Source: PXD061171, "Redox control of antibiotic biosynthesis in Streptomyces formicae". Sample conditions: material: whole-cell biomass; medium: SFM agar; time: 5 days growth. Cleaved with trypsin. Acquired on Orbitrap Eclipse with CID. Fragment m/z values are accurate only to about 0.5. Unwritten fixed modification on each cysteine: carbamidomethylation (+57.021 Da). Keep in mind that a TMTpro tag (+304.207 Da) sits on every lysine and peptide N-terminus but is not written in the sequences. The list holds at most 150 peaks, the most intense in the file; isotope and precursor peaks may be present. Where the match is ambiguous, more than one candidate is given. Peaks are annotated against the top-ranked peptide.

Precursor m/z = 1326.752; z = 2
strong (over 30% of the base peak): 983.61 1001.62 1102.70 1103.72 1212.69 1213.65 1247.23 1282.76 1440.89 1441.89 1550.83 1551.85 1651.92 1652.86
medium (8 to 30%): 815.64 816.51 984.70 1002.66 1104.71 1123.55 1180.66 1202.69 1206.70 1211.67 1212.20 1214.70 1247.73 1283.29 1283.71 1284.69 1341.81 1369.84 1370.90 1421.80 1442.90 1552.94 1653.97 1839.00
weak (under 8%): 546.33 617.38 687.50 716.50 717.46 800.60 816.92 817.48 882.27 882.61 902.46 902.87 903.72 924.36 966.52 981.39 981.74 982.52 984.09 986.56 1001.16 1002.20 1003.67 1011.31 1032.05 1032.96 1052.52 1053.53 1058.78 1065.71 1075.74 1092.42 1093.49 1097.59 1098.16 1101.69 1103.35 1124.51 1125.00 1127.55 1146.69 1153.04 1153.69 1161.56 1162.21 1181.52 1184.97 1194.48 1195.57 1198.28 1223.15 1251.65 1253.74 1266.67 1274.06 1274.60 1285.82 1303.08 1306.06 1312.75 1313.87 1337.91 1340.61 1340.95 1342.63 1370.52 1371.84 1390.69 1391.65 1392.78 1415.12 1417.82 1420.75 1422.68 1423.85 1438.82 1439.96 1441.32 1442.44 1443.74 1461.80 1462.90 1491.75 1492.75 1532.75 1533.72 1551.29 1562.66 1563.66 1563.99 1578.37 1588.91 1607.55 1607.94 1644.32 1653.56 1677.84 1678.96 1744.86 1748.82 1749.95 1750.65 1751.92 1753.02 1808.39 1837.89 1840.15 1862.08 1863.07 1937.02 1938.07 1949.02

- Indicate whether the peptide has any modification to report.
  No, none.

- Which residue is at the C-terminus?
  Alanine, A.

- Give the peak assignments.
  y12 (1212.69) | y13 +A (1283.71) | y16 +PLG (1550.83) | y17 +T (1651.92) | b3 +AGL (546.33) | b4 +A (617.38) | b5 +V (716.50) | b6 +V (815.64) | b7 +S (902.46) | b9 +VT (1102.70) | b11 +PL (1312.75) | b12 +G (1369.84) | b13 +A (1440.89) | b17 (1862.08) | y11-H2O (1097.59) | y13-NH3 (1266.67) | b8-H2O (983.61) | a12 (1341.81) | b8 or y10 (1001.62) | b5 M+1 (717.46) | b6 M+1 (816.51) | y13 M+1 (1284.69) | b11 M+1 (1313.87) | b17 M+1 (1863.07)

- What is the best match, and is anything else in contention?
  {"AGLAVVSVTPLGAPNPLSMIEVAAA": "almost certain, 99%"}

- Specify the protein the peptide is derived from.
  O-methyltransferase, family 2 (KY5_6801, A0A291QJB7), residues 320 to 344.